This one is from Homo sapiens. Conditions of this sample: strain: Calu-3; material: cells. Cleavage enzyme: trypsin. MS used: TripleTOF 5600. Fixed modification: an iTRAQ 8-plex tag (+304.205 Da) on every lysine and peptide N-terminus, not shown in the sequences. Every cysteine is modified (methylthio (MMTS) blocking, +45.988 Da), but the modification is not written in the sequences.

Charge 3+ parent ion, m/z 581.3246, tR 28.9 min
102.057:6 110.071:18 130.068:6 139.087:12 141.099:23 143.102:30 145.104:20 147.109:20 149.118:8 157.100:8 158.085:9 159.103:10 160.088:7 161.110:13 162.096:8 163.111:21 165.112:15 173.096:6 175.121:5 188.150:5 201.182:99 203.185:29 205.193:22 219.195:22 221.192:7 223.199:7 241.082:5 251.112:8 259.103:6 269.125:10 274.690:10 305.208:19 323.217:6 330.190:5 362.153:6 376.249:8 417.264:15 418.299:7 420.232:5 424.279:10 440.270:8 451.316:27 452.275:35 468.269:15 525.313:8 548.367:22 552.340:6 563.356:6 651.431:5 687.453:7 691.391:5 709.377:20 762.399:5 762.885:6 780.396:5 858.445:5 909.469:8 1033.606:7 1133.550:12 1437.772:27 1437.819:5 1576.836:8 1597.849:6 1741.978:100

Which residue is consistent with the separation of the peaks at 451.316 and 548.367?
Measured gap 97.051 versus residue mass 97.053: a match to proline (P).

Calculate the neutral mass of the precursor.
Applying (m/z − 1.00728) × 3 yields 1740.952 Da.

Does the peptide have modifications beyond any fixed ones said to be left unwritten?
No, none to report.

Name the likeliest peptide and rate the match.
FQEAEERPK
Conf.: 95%
Close rivals: nothing close

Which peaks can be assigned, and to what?
274.690 (y2^2+), 417.264 (y4^2+), 424.279 (a1), 451.316 (y1), 452.275 (b1), 548.367 (y2), 552.340 (a2), 687.453 (y3-17), 709.377 (b3), 762.399 (b4-18), 909.469 (b5), 1033.606 (y6), 1741.978 (prec)

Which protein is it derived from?
Heat shock protein 105 kDa (HSPH1, Q92598), residues 706 to 714.

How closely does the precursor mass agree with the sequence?
Calculated m/z: 581.3279; error: -5.8 ppm.